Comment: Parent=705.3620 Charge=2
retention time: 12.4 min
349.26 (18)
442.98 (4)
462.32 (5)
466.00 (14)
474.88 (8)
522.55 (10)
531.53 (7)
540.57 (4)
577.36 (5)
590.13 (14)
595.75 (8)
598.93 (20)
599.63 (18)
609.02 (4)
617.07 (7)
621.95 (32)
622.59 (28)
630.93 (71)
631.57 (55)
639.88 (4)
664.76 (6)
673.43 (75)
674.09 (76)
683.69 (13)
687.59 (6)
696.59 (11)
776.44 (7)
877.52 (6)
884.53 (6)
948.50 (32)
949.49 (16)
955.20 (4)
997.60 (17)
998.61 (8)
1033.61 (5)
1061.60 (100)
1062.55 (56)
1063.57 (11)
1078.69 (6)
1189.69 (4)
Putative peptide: TTRAM[Oxidation]AQTAIKAM (confidence 99%)
Modified residues: oxidation on M5 | Chemical formula: C57H104N18O19S2 | Calculated mass: 1408.7167 Da | Precursor error: -5.1 ppm | Bonds covered: 6 of 12 | From protein: CUGBP Elav-like family member 1 (CELF1, Q92879) | Position in protein: 156-168 | Cleavage: one end was not made by the enzyme
Matched peaks:
mz,ion
349.26,y3
462.32,y4
577.36,b5
776.44,b7
877.52,b8
948.50,b9
474.88,b9(2+)
1061.60,b10
531.53,b10(2+)
630.93,b12(2+)
696.59,p-H2O(2+)
949.49,b9 M+1
1062.55,b10 M+1

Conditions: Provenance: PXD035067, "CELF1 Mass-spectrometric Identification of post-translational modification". The sample comes from Homo sapiens. The sample: strain: MCF-10A; material: cells, GFP-CELF1 immunoprecipitate gel band; genotype: overexpression of GFP-tagged wild-type CELF1; extract: chymotrypsin digest. Enzyme used for proteolysis: chymotrypsin. Fragmentation: CID; instrument: Orbitrap Fusion Lumos. Fragment m/z values are accurate only to about 0.5.